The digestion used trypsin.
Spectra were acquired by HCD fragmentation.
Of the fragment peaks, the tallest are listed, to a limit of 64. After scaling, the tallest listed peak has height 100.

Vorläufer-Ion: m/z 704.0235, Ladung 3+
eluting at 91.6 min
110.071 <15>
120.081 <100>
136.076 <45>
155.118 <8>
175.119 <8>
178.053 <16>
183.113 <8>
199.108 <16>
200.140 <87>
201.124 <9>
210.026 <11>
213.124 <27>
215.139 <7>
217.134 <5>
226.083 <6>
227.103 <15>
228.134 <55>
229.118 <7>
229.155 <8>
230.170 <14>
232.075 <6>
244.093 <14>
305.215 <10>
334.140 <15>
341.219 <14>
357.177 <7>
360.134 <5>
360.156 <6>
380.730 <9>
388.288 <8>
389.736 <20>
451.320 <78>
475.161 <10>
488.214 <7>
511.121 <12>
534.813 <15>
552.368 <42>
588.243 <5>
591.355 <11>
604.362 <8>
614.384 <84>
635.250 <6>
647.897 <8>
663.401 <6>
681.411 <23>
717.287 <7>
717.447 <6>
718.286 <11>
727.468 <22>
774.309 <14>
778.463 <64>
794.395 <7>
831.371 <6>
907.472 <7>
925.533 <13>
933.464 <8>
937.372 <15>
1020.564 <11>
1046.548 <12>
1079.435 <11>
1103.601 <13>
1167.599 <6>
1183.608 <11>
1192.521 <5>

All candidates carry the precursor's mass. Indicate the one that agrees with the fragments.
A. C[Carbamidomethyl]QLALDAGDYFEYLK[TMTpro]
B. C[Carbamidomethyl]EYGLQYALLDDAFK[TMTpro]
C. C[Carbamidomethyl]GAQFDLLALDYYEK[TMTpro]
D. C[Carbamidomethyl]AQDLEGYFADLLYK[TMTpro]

D = C[Carbamidomethyl]AQDLEGYFADLLYK[TMTpro]. Compare the matched b and y ions: 2 for A, 1 for B, 1 for C and 10 for D.

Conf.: 99%
Peak labels: 120.081: imm F, 136.076: imm Y, 232.075: b2, 305.215: intact tag, 334.140: int(FAD), 357.177: int(QDL), 360.134: b3, 451.320: y1, 475.161: b4, 588.243: b5, 614.384: y2, 717.287: b6, 727.468: y3, 774.309: b7, 937.372: b8